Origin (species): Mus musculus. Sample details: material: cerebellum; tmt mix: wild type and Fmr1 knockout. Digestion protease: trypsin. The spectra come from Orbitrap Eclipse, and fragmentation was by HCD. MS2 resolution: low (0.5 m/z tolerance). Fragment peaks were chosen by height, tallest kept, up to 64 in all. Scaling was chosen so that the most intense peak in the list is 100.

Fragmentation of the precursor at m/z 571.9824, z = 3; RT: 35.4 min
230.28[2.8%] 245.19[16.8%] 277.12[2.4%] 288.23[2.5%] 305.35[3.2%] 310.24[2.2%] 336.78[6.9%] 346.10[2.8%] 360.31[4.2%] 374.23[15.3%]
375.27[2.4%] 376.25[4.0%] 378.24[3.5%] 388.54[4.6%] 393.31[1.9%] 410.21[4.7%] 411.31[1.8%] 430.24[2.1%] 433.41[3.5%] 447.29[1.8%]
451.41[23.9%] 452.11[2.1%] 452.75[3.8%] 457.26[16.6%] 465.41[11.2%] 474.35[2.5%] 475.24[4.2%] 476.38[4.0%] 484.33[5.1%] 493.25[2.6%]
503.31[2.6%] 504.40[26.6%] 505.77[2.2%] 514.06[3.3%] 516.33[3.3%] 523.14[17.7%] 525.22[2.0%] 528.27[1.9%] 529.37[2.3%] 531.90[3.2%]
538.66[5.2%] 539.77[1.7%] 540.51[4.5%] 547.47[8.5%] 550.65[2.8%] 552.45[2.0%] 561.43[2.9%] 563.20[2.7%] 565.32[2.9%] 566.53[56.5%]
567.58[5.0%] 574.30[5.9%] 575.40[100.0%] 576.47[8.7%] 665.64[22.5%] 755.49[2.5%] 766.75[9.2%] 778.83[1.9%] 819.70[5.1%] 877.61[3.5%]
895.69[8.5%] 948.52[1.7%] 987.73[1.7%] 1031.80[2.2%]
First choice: (tmtpro)-AGAAPM(ox)ETVDK(tmtpro) [99%]
Elemental formula: C61[13C]14H126N14[15N]4O24S; Mass error: -0.6 ppm; Share of listed intensity explained: 34%; Bonds covered: 7 of 10; Source protein: Selenoprotein H (Selenoh, Q3UQA7); Residues: 10-20; Organism: Mus musculus; Neutral mass: 1712.925 Da; Order taken from the database: A1-G2, A4-M6
Peaks accounted for:
566.53: y_2
504.40: b_3
451.41: y_1
665.64: y_3
766.75: y_4
895.69: y_5
547.47: a_4
819.70: b_6
567.58: y_2 13C
433.41: b_2